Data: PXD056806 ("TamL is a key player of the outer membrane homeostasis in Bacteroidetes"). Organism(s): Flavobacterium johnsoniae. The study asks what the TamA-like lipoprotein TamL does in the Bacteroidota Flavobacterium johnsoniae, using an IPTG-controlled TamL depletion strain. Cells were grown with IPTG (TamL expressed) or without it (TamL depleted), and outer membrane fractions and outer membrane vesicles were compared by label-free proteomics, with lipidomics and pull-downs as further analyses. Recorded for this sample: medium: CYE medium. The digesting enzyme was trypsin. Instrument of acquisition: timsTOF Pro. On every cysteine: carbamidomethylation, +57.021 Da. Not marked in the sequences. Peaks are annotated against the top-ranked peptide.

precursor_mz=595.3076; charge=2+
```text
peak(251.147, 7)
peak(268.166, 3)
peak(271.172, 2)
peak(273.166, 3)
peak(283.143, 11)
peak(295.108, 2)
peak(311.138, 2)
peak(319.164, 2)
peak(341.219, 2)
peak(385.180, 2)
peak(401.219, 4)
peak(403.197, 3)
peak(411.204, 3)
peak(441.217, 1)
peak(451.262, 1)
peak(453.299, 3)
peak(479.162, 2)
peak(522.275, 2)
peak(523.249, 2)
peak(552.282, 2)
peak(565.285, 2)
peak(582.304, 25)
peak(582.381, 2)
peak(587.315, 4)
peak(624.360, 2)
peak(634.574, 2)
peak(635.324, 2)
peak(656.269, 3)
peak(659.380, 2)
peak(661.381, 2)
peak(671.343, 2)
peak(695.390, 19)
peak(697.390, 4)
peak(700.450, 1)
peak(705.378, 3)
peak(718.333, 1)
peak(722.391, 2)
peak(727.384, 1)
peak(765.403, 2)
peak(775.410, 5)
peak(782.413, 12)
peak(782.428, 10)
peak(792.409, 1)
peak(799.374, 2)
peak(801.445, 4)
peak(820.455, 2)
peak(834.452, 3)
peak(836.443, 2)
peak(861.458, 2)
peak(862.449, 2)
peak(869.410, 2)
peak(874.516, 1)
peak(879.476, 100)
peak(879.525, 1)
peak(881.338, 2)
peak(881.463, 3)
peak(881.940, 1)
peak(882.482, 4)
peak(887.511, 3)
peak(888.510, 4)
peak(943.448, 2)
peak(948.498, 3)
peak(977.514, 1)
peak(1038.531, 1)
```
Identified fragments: 451.262 = y3 +YLR; 582.304 = y4 +M; 695.390 = y5 +L; 782.428 = y6 +S; 879.476 = y7 +P; 311.138 = b2 +FY; 271.172 = y2-17; 565.285 = y4-17; 765.403 = y6-17; 861.458 = y7-18; 862.449 = y7-17; 283.143 = a2; 295.108 = int(MY)
Candidate: FYPSLMYLR (confident, 99%)
Modified residues: none
Monoisotopic mass: 1188.6002 Da
Explained intensity: 58%
Cleavages seen: 5 of 8
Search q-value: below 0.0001
Protein match: DUF3570 domain-containing protein (Fjoh_3759, A5FDE8)
Precursor neutral mass: 1188.601 Da